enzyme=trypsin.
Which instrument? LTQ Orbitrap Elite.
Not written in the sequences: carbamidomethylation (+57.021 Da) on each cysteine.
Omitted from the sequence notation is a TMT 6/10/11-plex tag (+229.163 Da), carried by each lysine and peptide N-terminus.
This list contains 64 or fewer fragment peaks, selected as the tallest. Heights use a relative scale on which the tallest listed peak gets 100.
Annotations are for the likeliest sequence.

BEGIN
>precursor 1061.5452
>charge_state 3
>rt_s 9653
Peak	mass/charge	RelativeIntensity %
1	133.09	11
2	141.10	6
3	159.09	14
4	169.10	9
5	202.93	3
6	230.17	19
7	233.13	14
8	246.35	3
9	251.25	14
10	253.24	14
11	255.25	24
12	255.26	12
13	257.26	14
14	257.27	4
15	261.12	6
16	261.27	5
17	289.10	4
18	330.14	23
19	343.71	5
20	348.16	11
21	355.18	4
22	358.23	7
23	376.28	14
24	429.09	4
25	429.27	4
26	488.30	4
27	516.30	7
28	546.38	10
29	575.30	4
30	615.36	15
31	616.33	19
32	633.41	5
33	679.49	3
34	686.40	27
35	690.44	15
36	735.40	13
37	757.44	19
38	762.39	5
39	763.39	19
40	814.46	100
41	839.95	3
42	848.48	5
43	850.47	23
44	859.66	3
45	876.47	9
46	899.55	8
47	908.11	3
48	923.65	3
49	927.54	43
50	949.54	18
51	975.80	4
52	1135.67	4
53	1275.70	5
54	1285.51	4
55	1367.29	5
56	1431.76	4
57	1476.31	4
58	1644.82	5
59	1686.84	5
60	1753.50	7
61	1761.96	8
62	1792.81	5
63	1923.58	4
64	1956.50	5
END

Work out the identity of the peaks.
y1 (376.28) | y3 (546.38) | y4 (633.41) | y5 (690.44) | y6 (850.47) | y7 (949.54) | b1 (358.23) | b2 (429.27) | b3 (516.30) | b4 (615.36) | b5 (686.40) | b6 (757.44) | b7 (814.46) | b8 (927.54) | a3 (488.30) | a8 (899.55) | int PA-28 (141.10) | int PA (169.10) | int PY-28 (233.13) | int PY (261.12) | int CQ (289.10) | int PYS-18 (330.14) | int PYS (348.16) | int PAW (355.18) | immonium W (159.09) | whole tag (230.17)

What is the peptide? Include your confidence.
{"QASVAAGIPYSVPAWSCQMVCGSGLK": "99%"}

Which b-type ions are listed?
b1, b2, b3, b4, b5, b6, b7 and b8.

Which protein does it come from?
Acetyl-CoA acetyltransferase 2 (A0A3Q2DLV3), residues 70 to 95; it is shared, with other genes numbering 2.

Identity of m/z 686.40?
The peak at m/z 686.40 comes from b5, that is, the first 5 residues (QASVA), charge 1+.